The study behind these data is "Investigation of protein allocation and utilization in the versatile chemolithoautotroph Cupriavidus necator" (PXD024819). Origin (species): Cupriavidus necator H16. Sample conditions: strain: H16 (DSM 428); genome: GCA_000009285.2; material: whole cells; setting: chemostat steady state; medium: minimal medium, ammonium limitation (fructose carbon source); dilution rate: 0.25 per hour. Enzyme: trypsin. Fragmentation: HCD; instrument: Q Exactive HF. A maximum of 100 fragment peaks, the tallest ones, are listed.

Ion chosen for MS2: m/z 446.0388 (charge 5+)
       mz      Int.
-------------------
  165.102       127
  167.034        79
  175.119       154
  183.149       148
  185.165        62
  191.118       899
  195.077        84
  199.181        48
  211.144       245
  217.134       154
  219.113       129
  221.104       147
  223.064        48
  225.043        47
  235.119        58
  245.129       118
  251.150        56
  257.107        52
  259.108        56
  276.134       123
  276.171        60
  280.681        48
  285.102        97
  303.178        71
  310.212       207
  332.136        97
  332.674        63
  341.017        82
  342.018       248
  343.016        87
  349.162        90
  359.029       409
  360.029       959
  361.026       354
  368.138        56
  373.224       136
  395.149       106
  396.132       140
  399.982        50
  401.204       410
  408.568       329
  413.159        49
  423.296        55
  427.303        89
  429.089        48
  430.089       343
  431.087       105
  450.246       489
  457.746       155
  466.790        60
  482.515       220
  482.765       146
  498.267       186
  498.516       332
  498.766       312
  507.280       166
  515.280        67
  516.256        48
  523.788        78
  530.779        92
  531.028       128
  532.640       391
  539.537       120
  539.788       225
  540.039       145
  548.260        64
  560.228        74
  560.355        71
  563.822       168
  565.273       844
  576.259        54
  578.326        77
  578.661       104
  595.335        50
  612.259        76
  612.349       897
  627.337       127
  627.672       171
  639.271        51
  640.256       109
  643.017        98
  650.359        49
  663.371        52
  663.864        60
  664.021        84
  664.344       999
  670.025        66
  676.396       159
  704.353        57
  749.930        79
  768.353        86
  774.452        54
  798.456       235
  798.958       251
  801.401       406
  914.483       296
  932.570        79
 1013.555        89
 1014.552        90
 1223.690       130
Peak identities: 175.119 -> y1 +R, 303.178 -> y2 +Q, 450.246 -> y3 +F, 565.273 -> y4 +D, 664.344 -> y5 +V, 332.674 -> y5++, 801.401 -> y6 +H, 401.204 -> y6++, 914.483 -> y7 +L, 457.746 -> y7++, 1013.555 -> y8 +V, 507.280 -> y8++, 563.822 -> y9++ +L, 1223.690 -> y10 +P, 612.349 -> y10++, 408.568 -> y10+++, 676.396 -> y11++ +K, 749.930 -> y12++ +F, 798.456 -> y13++ +P, 532.640 -> y13+++, 578.326 -> y14+++ +H, 627.337 -> y15+++ +M[Oxidation], 670.025 -> y16+++ +Q, 219.113 -> b2 +AF, 498.766 -> y8-NH3++, 191.118 -> a2, 183.149 -> int(PL-CO), 211.144 -> int(PL), 217.134 -> int(PF-CO), 235.119 -> int(HP), 245.129 -> int(PF), 251.150 -> int(LH), 257.107 -> int(M[Oxidation]H-CO), 276.134 -> int(FQ), 276.171 -> int(FK), 285.102 -> int(M[Oxidation]H), 310.212 -> int(PLV), 373.224 -> int(PFK), 413.159 -> int(QM[Oxidation]H), 423.296 -> int(PLVL), 560.228 -> int(FQM[Oxidation]H), 560.355 -> int(PLVLH), 578.661 -> y14+++ iso1, 627.672 -> y15+++ iso1, 798.958 -> y13++ iso1, 1014.552 -> y8 iso1
Peptide call: AFQM[Oxidation]HPFKPLVLHVDFQR
Match probability: 99%
Alternatives: none
Modifications: oxidation on M4; Chemical formula: C105H156N28O24S; Theoretical neutral mass: 2225.1568 Da; Mass error: +0.4 ppm; Share of listed intensity explained: 60%; Bonds covered: 16 of 17; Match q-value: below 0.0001; Taxon: Cupriavidus necator; Precursor neutral mass: 2225.158 Da; Stretches of unproven order: A1-F2